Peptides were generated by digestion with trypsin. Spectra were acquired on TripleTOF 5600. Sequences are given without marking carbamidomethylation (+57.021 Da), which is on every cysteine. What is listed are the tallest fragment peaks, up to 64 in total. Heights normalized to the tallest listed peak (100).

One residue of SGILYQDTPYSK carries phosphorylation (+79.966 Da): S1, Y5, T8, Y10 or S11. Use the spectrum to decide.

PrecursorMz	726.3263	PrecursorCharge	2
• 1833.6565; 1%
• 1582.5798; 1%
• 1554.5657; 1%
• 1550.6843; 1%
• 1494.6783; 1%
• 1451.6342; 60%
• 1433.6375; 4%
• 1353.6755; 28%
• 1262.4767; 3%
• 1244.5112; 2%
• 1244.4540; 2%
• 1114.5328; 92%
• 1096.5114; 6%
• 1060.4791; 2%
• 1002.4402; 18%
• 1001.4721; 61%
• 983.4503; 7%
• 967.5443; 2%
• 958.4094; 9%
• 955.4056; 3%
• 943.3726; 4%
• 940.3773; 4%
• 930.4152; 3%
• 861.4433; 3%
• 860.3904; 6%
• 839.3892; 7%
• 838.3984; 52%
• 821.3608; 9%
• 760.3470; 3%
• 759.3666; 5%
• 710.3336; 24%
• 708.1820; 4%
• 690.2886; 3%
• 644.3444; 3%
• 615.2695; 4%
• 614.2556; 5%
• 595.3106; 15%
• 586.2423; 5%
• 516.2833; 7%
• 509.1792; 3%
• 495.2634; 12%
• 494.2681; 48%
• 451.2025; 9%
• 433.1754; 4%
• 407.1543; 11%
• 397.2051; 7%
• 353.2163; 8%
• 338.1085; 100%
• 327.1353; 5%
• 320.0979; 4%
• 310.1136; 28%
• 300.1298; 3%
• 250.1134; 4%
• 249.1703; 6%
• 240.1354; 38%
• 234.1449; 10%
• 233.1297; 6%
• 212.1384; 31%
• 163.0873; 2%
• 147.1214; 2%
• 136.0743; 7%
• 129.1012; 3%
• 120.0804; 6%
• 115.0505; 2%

For b3 at 338.1085, y8 at 1001.4721 and y9 at 1114.5328, S1 gives a match and placement on Y5 gives none. S1 accounts for b3 at 338.1085, y8 at 1001.4721 and y9 at 1114.5328, which T8 cannot do. The signal assigned to b3 at 338.1085, y8 at 1001.4721 and y9 at 1114.5328 is compatible with S1 and not with Y10. The position is S1, as in S(ph)GILYQDTPYSK.

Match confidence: almost certain
Marked peaks: 338.1085 b3 | 1114.5328 y9 | 1001.4721 y8 | 838.3984 y7 | 494.2681 y4 | 240.1354 b3-H3PO4 | 310.1136 a3 | 710.3336 y6 | 595.3106 y5 | 407.1543 int(YQD) | 234.1449 y2 | 451.2025 b4 | 958.4094 b8 | 821.3608 y7-NH3 | 353.2163 b4-H3PO4 | 136.0743 Y immonium | 397.2051 y3 | 983.4503 y8-H2O | 516.2833 b5-H3PO4 | 1096.5114 y9-H2O | 759.3666 b7-H3PO4 | 614.2556 b5 | 320.0979 b3-H2O | 940.3773 b8-H2O | 129.1012 y1-H2O | 644.3444 b6-H3PO4